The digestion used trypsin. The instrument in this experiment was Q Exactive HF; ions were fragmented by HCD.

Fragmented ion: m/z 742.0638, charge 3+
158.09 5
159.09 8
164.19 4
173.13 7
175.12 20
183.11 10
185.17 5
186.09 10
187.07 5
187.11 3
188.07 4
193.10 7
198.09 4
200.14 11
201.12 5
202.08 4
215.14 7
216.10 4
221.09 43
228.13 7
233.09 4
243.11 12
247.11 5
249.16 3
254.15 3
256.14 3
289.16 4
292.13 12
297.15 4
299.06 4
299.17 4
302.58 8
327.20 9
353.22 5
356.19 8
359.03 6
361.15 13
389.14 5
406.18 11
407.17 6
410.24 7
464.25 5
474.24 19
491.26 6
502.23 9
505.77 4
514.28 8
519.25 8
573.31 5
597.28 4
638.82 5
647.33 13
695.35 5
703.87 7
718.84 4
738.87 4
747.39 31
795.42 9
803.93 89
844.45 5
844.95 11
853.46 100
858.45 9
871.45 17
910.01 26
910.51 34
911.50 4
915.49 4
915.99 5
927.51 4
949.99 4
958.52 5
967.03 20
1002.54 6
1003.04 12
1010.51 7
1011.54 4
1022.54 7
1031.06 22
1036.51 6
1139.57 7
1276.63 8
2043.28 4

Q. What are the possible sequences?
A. YGANLVLSIHERPTGFFFR - 0.99

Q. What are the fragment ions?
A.
* 158.09 = y1-NH3
* 173.13 = int. LS-CO
* 175.12 = y1
* 183.11 = int. LS-H2O
* 186.09 = int. AN
* 193.10 = a2
* 200.14 = int. NL-CO
* 201.12 = int. LS
* 221.09 = b2
* 228.13 = int. NL
* 243.11 = int. GAN
* 292.13 = b3
* 299.17 = int. ANL
* 327.20 = int. NLV
* 356.19 = int. GANL
* 389.14 = b4-NH3
* 406.18 = b4
* 491.26 = a5
* 502.23 = b5-NH3
* 505.77 = y8-NH3++
* 514.28 = y8++
* 519.25 = b5
* 638.82 = y10-NH3++
* 647.33 = y10++
* 695.35 = y11-NH3++
* 703.87 = y11++
* 738.87 = y12-NH3++
* 747.39 = y12++
* 795.42 = y13-NH3++
* 803.93 = y13++
* 844.95 = y14-NH3++
* 853.46 = y14++
* 871.45 = y7
* 910.01 = y15++
* 910.51 = y15++ M+1
* 958.52 = y16-NH3++
* 967.03 = y16++
* 1002.54 = y17++
* 1003.04 = y17++ M+1
* 1010.51 = y8-NH3
* 1022.54 = y18-NH3++
* 1031.06 = y18++
* 1139.57 = y9-NH3
* 1276.63 = y10-NH3